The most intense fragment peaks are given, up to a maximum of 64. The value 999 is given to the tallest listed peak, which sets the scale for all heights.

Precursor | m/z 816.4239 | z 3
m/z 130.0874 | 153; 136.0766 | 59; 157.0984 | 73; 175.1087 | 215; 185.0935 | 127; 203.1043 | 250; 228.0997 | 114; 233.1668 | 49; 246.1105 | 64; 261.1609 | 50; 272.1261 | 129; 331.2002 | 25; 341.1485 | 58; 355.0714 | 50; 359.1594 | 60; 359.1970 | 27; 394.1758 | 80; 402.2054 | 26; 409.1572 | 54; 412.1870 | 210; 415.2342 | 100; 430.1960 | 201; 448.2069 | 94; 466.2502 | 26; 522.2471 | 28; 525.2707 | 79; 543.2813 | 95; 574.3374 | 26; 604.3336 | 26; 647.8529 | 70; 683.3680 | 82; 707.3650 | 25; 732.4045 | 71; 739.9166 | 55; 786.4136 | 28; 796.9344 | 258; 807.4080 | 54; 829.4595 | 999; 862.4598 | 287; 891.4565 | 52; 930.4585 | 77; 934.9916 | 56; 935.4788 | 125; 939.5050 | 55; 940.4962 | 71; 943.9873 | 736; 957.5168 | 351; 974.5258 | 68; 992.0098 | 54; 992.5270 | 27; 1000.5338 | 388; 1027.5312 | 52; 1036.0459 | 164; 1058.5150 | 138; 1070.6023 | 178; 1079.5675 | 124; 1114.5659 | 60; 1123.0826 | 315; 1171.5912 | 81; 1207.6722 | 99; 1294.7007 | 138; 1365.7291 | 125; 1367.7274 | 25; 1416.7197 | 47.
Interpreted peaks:
574.34,y5
732.40,y7
829.46,y8
415.23,y8^2+
957.52,y9
1070.60,y10
1207.67,y11
604.33,y11^2+
1294.70,y12
647.85,y12^2+
1365.73,y13
683.37,y13^2+
739.92,y14^2+
796.93,y15^2+
862.46,y16^2+
943.99,y17^2+
1000.53,y18^2+
1036.05,y19^2+
1079.57,y20^2+
1123.08,y21^2+
203.10,b2
448.21,b5
939.51,y9-H2O
940.50,y9-NH3
934.99,y17-H2O^2+
935.48,y17-NH3^2+
992.01,y18-NH3^2+
1027.53,y19-NH3^2+
1114.57,y21-NH3^2+
185.09,b2-H2O
272.13,b3-H2O
359.16,b4-H2O
430.20,b5-H2O
543.28,b6-H2O
175.11,a2
228.10,int SSA-H2O
246.11,int SSA
359.20,int SSAI
409.16,int YMN
136.08,imm. Y
Candidate: TTSSAIYMNLASHIQPGTVNRVS [very strong, 99%]
PTMs: none
Intensity explained: 81%
Backbone bonds with an ion: 16 of 22
Protein match: Transcriptional repressor p66-beta (GATAD2B, Q8WXI9)
Protein positions: 311-333
Organism: Homo sapiens
Precursor neutral mass: 2446.250 Da

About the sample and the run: The origin of the sample is Homo sapiens. Precursor fragmentation: HCD.